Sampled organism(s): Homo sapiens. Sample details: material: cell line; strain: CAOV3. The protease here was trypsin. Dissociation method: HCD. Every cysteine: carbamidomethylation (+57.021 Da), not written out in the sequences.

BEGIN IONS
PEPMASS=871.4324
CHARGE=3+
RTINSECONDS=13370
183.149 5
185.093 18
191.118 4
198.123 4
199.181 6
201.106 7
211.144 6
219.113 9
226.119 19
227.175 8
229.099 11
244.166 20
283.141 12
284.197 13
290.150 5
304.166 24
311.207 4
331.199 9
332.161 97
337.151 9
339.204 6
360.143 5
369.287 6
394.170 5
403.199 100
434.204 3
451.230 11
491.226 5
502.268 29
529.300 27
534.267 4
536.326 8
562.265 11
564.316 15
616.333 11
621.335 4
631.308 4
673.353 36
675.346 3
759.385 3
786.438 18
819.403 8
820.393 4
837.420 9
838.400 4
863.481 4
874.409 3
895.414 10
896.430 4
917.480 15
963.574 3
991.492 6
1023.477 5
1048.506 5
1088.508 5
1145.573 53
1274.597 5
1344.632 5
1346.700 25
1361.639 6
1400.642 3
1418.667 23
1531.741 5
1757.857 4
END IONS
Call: [Acetyl]-AAFAVEPQGPALGSEPMMLGSPTSPK
Assignment confidence: very high
Calculated mass: 2611.2662 Da
Mass error: +3.5 ppm
Intensity explained: 75%
Measured neutral mass: 2611.275 Da
Assignments: {"244.17": "y2", "331.20": "y3", "529.30": "y5", "616.33": "y6", "673.35": "y7", "786.44": "y8", "917.48": "y9", "1145.57": "y11", "1361.64": "y13", "1418.67": "y14", "1531.74": "y15", "991.49": "y20++", "185.09": "b2", "332.16": "b3", "403.20": "b4", "502.27": "b5", "631.31": "b6", "1344.63": "y13-NH3", "304.17": "a3", "191.12": "int. AF-CO", "198.12": "int. PQ-CO", "201.11": "int. PM-CO", "219.11": "int. AF", "226.12": "int. PQ", "229.10": "int. PM", "283.14": "int. PQG", "290.15": "int. AFA", "339.20": "int. GPAL", "360.14": "int. PMM", "451.23": "int. PQGPA", "564.32": "int. PQGPAL"}